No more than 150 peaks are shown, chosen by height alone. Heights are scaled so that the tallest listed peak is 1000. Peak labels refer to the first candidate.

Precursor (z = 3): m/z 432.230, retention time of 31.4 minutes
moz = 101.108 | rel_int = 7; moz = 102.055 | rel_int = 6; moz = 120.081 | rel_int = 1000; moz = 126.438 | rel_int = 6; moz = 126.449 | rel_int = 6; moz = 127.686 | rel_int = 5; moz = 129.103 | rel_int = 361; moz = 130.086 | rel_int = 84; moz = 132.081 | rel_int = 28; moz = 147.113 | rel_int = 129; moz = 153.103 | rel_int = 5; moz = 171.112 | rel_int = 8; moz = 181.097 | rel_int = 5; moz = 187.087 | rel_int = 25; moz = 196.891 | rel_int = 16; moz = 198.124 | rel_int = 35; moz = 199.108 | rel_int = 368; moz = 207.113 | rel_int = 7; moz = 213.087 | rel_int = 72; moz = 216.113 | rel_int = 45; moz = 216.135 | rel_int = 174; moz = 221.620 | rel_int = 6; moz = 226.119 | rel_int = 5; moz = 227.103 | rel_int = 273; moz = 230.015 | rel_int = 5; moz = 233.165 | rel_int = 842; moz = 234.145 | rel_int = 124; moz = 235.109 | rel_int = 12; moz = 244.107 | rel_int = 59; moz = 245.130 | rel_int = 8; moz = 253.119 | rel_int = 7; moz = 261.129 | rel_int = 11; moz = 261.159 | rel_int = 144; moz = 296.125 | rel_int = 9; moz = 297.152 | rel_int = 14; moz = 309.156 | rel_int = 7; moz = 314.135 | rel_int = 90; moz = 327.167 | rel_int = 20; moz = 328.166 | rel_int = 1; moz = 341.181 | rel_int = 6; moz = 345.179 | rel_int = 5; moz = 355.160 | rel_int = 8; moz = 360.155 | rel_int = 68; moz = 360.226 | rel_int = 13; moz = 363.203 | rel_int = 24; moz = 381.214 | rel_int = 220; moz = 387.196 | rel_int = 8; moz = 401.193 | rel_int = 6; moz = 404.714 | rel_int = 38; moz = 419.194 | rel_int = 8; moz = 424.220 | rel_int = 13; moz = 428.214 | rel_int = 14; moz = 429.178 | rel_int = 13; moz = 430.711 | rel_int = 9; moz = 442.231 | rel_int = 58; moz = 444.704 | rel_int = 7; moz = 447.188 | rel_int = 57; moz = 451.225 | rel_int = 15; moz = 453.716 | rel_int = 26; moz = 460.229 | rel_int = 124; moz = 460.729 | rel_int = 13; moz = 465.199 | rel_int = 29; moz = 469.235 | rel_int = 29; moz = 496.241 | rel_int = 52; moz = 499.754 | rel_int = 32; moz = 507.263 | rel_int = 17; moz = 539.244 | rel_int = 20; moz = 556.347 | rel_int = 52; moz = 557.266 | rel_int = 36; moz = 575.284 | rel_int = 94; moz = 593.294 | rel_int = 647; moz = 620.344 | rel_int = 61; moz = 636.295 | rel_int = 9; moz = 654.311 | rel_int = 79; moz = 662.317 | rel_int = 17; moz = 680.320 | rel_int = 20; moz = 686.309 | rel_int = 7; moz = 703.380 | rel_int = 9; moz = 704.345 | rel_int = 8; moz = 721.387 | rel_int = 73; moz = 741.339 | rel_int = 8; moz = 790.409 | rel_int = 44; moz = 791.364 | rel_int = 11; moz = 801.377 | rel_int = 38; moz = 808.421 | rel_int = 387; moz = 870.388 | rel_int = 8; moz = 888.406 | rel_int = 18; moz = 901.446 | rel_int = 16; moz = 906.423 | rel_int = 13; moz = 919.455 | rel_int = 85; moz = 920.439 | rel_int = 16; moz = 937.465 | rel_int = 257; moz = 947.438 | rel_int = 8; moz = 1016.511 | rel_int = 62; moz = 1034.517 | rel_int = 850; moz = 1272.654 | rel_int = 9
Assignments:
147.113: y1
234.145: y2
381.214: y3
496.241: y4
593.294: y5
297.152: y5^2
721.387: y6
808.421: y7
404.714: y7^2
937.465: y8
469.235: y8^2
1034.517: y9
261.159: b2
129.103: y1-H2O
130.086: y1-NH3
216.135: y2-H2O
363.203: y3-H2O
575.284: y5-H2O
703.380: y6-H2O
790.409: y7-H2O
919.455: y8-H2O
920.439: y8-NH3
460.229: y8-H2O^2
1016.511: y9-H2O
233.165: a2
199.108: int PE-CO
207.113: int FS-CO
213.087: int PD
227.103: int PE
235.109: int FS
245.130: int FP
296.125: int PES-H2O
314.135: int PES
327.167: int ESK-H2O
341.181: int KPD
345.179: int ESK
360.155: int PDF
428.214: int SKPD
442.231: int PESK
447.188: int PDFS
654.311: int PESKPD
101.108: K immonium
102.055: E immonium
120.081: F immonium
460.729: y8-H2O^2 13C
Assignment: LFPESKPDFSK, probable, 90%
PTMs: none | Elemental formula: C61H91N13O18 | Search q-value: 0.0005 | From protein: Pyruvate kinase (SMACR_04927, A0A8S8ZME6) | Measured neutral mass: 1293.668 Da | Order not fixed by the main ion series: L1-F2

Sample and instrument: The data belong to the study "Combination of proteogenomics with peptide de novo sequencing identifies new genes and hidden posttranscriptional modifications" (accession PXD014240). Derived from Sordaria macrospora. The digesting enzyme was trypsin.